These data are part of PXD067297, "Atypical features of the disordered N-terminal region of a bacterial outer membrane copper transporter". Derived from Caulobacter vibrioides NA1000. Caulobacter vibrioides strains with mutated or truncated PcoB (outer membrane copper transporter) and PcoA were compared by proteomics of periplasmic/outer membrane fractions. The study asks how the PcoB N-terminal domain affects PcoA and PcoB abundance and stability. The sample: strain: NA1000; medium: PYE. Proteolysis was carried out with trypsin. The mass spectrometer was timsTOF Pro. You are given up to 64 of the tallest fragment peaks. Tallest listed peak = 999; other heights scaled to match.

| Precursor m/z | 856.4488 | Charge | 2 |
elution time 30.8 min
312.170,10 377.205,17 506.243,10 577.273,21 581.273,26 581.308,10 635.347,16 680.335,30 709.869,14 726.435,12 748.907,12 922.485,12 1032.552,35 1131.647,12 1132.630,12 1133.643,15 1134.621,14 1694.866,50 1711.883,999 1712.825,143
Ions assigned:
ion	m/z
y3	377.205
y4	506.243
y5	577.273
y9	1032.552
y10	1131.647
y13++	748.907
b5	581.273
b6	680.335
b13-H2O++	709.869
precursor	1711.883
Best candidate: NTIDHVQITIAETEK [0.90]
Precursor mass error: +2.5 ppm
Intensity explained: 80%
Backbone bonds with an ion: 6 of 14
Precursor neutral mass: 1710.883 Da